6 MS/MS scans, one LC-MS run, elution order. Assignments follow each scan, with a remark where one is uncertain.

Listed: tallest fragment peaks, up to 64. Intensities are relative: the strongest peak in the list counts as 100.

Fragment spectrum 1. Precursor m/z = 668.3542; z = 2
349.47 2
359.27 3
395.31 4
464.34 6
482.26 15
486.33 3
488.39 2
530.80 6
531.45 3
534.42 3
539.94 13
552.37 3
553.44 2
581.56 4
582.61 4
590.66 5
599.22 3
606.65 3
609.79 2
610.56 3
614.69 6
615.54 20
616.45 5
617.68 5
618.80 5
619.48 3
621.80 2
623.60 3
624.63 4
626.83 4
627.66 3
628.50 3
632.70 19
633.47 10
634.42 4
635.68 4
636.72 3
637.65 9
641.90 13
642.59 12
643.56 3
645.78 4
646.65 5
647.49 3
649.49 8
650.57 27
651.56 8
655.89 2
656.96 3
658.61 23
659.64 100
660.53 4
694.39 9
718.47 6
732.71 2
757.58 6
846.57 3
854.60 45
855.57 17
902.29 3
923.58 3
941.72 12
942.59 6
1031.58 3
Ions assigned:
| m/z | ion |
|---|---|
| 359.27 | y(3) +SPR |
| 642.59 | y(6) +GLL |
| 757.58 | y(7) +N(deam) |
| 854.60 | y(8) +P |
| 941.72 | y(9) +S |
| 539.94 | y(10)++ +H |
| 395.31 | b(4) |
| 482.26 | b(5) +S |
| 694.39 | b(7) +PN(deam) |
| 923.58 | y(9)-H2O |
| 464.34 | b(5)-H2O |
| 846.57 | b(9)-H2O |
| 659.64 | precursor-H2O++ |
| 643.56 | y(6) M+1 |
| 855.57 | y(8) M+1 |
| 942.59 | y(9) M+1 |
Possible peptides:
1. VGTHSPN(deam)GLLSPR (confident)
Chemical formula: C57H94N18O19
Precursor neutral mass: 1334.694 Da

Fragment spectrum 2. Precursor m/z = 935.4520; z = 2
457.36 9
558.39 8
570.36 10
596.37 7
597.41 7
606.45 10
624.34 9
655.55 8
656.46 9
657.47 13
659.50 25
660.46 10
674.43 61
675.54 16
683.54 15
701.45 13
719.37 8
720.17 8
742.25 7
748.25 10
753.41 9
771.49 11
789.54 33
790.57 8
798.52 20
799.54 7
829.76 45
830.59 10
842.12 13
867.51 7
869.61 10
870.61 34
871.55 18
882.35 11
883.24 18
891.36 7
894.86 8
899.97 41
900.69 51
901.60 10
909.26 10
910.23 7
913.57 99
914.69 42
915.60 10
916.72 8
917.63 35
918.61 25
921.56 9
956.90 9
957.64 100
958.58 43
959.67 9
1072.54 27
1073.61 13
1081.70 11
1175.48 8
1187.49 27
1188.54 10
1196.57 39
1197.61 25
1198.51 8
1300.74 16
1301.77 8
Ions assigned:
| m/z | ion |
|---|---|
| 674.43 | y(5) |
| 789.54 | y(6) +N(deam) |
| 957.64 | y(8) +PA |
| 1072.54 | y(9) +D |
| 1187.49 | y(10) +D |
| 1300.74 | y(11) +L |
| 719.37 | y(12)++ +H |
| 829.76 | y(14)++ +YG |
| 570.36 | b(5) |
| 683.54 | b(6) +L |
| 798.52 | b(7) +D |
| 913.57 | b(8) +D |
| 1081.70 | b(10) +PA |
| 1196.57 | b(11) +N(deam) |
| 656.46 | y(5)-H2O |
| 657.47 | y(5)-NH3 |
| 771.49 | y(6)-H2O |
| 655.55 | a(6) |
| 675.54 | y(5) M+1 |
| 790.57 | y(6) M+1 |
| 799.54 | b(7) M+1 |
| 914.69 | b(8) M+1 |
| 958.58 | y(8) M+1 |
| 1073.61 | y(9) M+1 |
| 1188.54 | y(10) M+1 |
| 1197.61 | b(11) M+1 |
| 1301.77 | y(11) M+1 |
Possible peptides:
1. IVYGHLDDPAN(deam)QEIER (confident)
Chemical formula: C81H124N22O29
Precursor neutral mass: 1868.889 Da

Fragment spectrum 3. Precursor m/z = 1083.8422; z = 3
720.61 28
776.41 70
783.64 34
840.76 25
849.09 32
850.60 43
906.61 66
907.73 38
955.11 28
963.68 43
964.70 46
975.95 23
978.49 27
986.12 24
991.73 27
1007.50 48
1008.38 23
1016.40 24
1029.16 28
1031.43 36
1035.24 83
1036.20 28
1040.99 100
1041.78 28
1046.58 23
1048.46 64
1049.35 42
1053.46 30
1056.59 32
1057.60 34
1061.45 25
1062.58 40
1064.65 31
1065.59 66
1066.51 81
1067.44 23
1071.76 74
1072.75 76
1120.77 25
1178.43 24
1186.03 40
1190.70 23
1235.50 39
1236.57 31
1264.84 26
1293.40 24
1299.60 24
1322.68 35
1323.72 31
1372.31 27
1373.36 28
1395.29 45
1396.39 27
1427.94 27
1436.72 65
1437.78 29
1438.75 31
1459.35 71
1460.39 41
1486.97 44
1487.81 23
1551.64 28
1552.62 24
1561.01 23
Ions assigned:
| m/z | ion |
|---|---|
| 1064.65 | y(9) |
| 1322.68 | y(13) |
| 849.09 | y(16)++ +FLN |
| 1056.59 | y(19)++ +YHD |
| 1186.03 | y(21)++ +EE |
| 1372.31 | y(24)++ +C(cam)NV |
| 1486.97 | y(26)++ +TQ |
| 991.73 | y(26)+++ |
| 1007.50 | b(8) |
| 1299.60 | b(10) +EY |
| 1551.64 | b(12) +HD |
| 776.41 | b(12)++ |
| 963.68 | b(15)++ +FLN |
| 1264.84 | b(22)++ |
| 1395.29 | b(24)++ +FN |
| 1459.35 | b(25)++ +K |
| 1046.58 | y(9)-H2O |
| 906.61 | y(17)++ or b(14)++ |
| 1235.50 | y(12) or y(22)++ |
| 1436.72 | y(14) or b(11) |
| 1008.38 | b(8) M+1 |
| 1323.72 | y(13) M+1 |
| 1552.62 | b(12) M+1 |
Possible peptides:
1. KFTQC(cam)NVEEYHDFLNSGGGAC(cam)LFNKPSK at M+2 (fairly confident)
2. KFTQC(cam)N(deam)VEEYHDFLNSGGGAC(cam)LFNKPSK at M+1 (doubtful)
A deamidated peptide is hard to tell from a heavier isotope of the unmodified one.
Chemical formula: C142H211N39O45S2
Precursor neutral mass: 3248.505 Da (M+2 peak)

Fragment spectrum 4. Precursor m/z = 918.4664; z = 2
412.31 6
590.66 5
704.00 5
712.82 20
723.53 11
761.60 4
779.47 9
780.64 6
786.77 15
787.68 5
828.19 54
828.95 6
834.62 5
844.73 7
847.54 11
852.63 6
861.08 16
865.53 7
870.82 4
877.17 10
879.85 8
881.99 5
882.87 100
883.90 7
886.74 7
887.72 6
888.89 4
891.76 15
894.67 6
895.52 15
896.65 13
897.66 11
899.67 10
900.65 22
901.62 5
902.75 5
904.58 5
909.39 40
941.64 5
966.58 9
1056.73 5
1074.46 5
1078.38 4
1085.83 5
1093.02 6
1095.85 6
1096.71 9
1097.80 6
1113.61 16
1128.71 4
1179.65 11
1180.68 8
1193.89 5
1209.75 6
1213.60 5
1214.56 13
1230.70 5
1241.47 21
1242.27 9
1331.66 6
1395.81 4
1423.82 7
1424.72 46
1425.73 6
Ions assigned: none made
Possible peptides: no peptide assigned
Precursor neutral mass: 1834.918 Da

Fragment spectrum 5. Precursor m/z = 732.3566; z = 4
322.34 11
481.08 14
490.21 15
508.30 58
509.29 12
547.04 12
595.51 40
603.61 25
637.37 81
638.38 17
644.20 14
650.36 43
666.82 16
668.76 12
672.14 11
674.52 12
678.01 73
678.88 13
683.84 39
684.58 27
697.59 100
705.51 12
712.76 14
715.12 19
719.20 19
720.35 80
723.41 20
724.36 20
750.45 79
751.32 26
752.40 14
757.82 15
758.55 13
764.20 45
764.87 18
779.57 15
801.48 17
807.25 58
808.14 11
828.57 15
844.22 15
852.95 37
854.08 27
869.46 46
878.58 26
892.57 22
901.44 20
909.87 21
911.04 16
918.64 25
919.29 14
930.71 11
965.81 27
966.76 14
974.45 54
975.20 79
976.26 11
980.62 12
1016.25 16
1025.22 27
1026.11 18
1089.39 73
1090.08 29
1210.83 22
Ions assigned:
| m/z | ion |
|---|---|
| 322.34 | y(2) +FR |
| 508.30 | y(3) +W |
| 637.37 | y(4) +E |
| 750.45 | y(5) +I |
| 878.58 | y(6) +Q |
| 918.64 | y(14)++ |
| 975.20 | y(15)++ +L |
| 1210.83 | y(19)++ |
| 779.57 | b(14)++ |
| 852.95 | b(15)++ +F |
| 974.45 | b(17)++ +NE |
| 1025.22 | b(18)++ +T |
| 683.84 | b(18)+++ |
| 1089.39 | b(19)++ +Q |
| 807.25 | b(21)+++ +IE |
| 869.46 | b(22)+++ +W |
| 650.36 | b(17)+++ or y(15)+++ |
| 764.20 | b(20)+++ or b(7) |
| 509.29 | y(3) M+1 |
| 638.38 | y(4) M+1 |
| 751.32 | y(5) M+1 |
Possible peptides:
1. HPNGTQETILLN(deam)HTFNETQIEWFR (leaning)
2. HPN(deam)GTQETILLNHTFNETQIEWFR (doubtful)
Same sequence; the site is what is uncertain.
Precursor neutral mass: 2925.397 Da

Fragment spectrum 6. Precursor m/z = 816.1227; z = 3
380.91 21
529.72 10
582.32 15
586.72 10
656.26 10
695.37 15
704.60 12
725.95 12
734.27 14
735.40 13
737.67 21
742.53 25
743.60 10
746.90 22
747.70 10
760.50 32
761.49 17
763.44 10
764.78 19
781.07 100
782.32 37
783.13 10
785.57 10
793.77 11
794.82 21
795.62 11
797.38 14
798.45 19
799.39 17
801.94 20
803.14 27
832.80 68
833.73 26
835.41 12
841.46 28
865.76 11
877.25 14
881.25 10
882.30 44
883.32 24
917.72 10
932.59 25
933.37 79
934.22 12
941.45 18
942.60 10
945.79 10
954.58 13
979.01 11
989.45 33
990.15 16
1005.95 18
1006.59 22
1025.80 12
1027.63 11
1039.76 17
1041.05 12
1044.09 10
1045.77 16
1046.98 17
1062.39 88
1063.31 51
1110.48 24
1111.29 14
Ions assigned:
| m/z | ion |
|---|---|
| 841.46 | y(7) |
| 954.58 | y(8) +L |
| 704.60 | y(13)++ |
| 832.80 | y(15)++ +TR |
| 882.30 | y(16)++ +V |
| 933.37 | y(17)++ +T |
| 989.45 | y(18)++ +L |
| 1110.48 | y(20)++ +EL |
| 582.32 | b(5) |
| 746.90 | b(14)++ |
Possible peptides:
1. ILELLTVTRPN(deam)AVALVDAFDFK (fairly confident)
Chemical formula: C114H184N26O33
Precursor neutral mass: 2445.346 Da

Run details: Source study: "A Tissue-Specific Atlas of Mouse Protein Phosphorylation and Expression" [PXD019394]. Origin (species): Mus musculus. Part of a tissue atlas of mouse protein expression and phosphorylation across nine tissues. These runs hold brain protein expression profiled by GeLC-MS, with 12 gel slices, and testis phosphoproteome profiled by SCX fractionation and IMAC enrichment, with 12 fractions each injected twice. Conditions of this sample: run type: fraction series; material: brain; extract: whole proteome, in-gel tryptic digest; fraction: 6. Enzyme: trypsin. Mass spectrometer LTQ Orbitrap, fragmentation CID. Expect fragment mass errors of up to 0.5 m/z.